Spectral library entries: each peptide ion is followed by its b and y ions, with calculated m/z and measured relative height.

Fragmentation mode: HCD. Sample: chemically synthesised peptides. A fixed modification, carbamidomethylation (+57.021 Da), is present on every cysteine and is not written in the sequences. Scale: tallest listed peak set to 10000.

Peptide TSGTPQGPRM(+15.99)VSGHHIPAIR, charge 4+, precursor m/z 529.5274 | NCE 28
175.119 → 311 (y1)
189.087 → 2010 (b2)
246.108 → 249 (b3)
347.156 → 362 (b4)
353.722 → 689 (y6(2+))
422.251 → 118 (y7(2+))
456.293 → 3015 (y4)
494.278 → 58 (y9(2+))
515.281 → 274 (y14(3+))
569.377 → 488 (y5)
590.318 → 6577 (y16(3+))
624.000 → 1219 (y17(3+))
643.008 → 10000 (y18(3+))
672.018 → 4719 (y19(3+))
705.333 → 190 (b14(2+))
706.436 → 662 (y6)
772.417 → 105 (y14(2+))
884.973 → 321 (y16(2+))

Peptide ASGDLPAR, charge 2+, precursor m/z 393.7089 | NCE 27
159.076 → 3787 (b2)
175.119 → 1460 (y1)
246.156 → 149 (y2)
331.125 → 710 (b4)
343.209 → 6987 (y3)
358.190 → 603 (y7(2+))
456.293 → 5698 (y4)
571.320 → 2258 (y5)
628.341 → 10000 (y6)
715.373 → 3269 (y7)

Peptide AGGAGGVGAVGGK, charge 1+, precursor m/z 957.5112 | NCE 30
147.113 → 190 (y1)
186.087 → 159 (b3)
204.134 → 516 (y2)
257.124 → 329 (b4)
261.156 → 2203 (y3)
314.146 → 556 (b5)
360.224 → 4285 (y4)
371.167 → 1451 (b6)
431.261 → 2622 (y5)
470.236 → 2428 (b7)
488.283 → 10000 (y6)
527.257 → 1803 (b8)
587.351 → 1897 (y7)
598.294 → 4666 (b9)
644.373 → 2023 (y8)
697.363 → 3013 (b10)
701.394 → 3184 (y9)
754.384 → 702 (b11)
772.431 → 746 (y10)
811.406 → 544 (b12)
829.453 → 1748 (y11)
886.474 → 745 (y12)

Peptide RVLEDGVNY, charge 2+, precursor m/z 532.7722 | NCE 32
182.081 → 2913 (y1)
249.655 → 61 (b4(2+))
256.177 → 294 (b2)
296.124 → 1885 (y2)
307.169 → 338 (b5(2+))
335.680 → 167 (b6(2+))
369.261 → 961 (b3)
385.214 → 40 (b7(2+))
395.193 → 20 (y3)
442.235 → 29 (b8(2+))
498.303 → 1196 (b4)
613.330 → 2612 (b5)
670.352 → 10000 (b6)
769.420 → 4856 (b7)
883.463 → 3030 (b8)

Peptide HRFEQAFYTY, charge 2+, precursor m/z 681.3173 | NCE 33
182.081 → 3877 (y1)
283.129 → 5674 (y2)
294.167 → 1017 (b2)
349.672 → 3542 (b5(2+))
385.191 → 10000 (b6(2+))
441.236 → 155 (b3)
446.192 → 295 (y3)
458.725 → 5225 (b7(2+))
540.257 → 1553 (b8(2+))
570.278 → 1517 (b4)
590.780 → 505 (b9(2+))
664.298 → 63 (y5)
698.337 → 2024 (b5)
769.374 → 7344 (b6)
916.442 → 9531 (b7)
1079.506 → 3479 (b8)
1180.553 → 359 (b9)
1224.568 → 140 (y9)

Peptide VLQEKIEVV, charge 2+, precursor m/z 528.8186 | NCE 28
118.086 → 6689 (y1)
213.160 → 4209 (b2)
217.155 → 4915 (y2)
341.218 → 977 (b3)
420.745 → 2467 (b7(2+))
479.284 → 1552 (y8(2+))
587.376 → 1420 (y5)
711.440 → 1051 (b6)
716.419 → 2798 (y6)
840.483 → 10000 (b7)
844.477 → 7734 (y7)
939.551 → 4810 (b8)
957.562 → 1159 (y8)